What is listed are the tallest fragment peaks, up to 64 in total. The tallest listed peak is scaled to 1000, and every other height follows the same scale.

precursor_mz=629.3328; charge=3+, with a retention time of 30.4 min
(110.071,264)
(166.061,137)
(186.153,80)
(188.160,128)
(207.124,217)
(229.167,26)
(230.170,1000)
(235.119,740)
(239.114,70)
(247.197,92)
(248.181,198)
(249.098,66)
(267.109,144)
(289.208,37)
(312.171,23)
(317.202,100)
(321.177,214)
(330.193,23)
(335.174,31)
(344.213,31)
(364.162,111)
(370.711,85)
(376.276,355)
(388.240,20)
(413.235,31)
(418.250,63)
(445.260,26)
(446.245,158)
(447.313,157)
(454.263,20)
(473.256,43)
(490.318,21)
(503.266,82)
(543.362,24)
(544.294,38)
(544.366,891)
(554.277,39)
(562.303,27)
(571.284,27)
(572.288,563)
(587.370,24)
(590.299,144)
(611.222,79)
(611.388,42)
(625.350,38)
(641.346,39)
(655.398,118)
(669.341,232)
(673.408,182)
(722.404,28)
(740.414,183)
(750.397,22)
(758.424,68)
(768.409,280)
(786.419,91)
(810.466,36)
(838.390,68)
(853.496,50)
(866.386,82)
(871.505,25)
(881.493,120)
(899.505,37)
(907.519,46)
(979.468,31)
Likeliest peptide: [+229.1629]-SEGS[+79.9663]PVLPHEPAK[+229.1629] [very high, 99%]
Theoretical neutral mass: 1884.9752 Da | Source protein: TRAF2 and NCK-interacting protein kinase (TNIK, Q9UKE5) | Residues: 766-778 | Precursor neutral mass: 1884.977 Da | Order taken from the database: S4-V6
Assignments: 230.17 [intact tag] | 544.37 [y3] | 235.12 [internal-PH] | 572.29 [b4-H3PO4] | 376.28 [y1] | 768.41 [b6-H3PO4] | 110.07 [imm(H)] | 669.34 [b5-H3PO4] | 207.12 [internal-PH-CO] | 673.41 [y4] | 446.25 [b2] | 447.31 [y2] | 267.11 [internal-HE] | 881.49 [b7-H3PO4] | 655.40 [y4-H2O] | 364.16 [internal-PHE] | 317.20 [b1] | 503.27 [b3] | 866.39 [b6] | 239.11 [internal-HE-CO] | 838.39 [a6] | 249.10 [internal-HE-H2O] | 418.25 [a2] | 907.52 [y6] | 289.21 [a1] | 810.47 [y5] | 979.47 [b7] | 445.26 [y6-H2O++] | 454.26 [y6++]

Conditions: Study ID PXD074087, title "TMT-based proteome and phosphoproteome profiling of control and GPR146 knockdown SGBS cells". Organism(s): Homo sapiens. Experimental condition: strain: SGBS; material: preadipocyte cells; extract: TiO2-enriched phosphopeptides; multiplexed conditions: control and GPR146 knockdown, 3 replicates each. Enzyme used for proteolysis: trypsin. Instrument and fragmentation method: Orbitrap Fusion Lumos, HCD.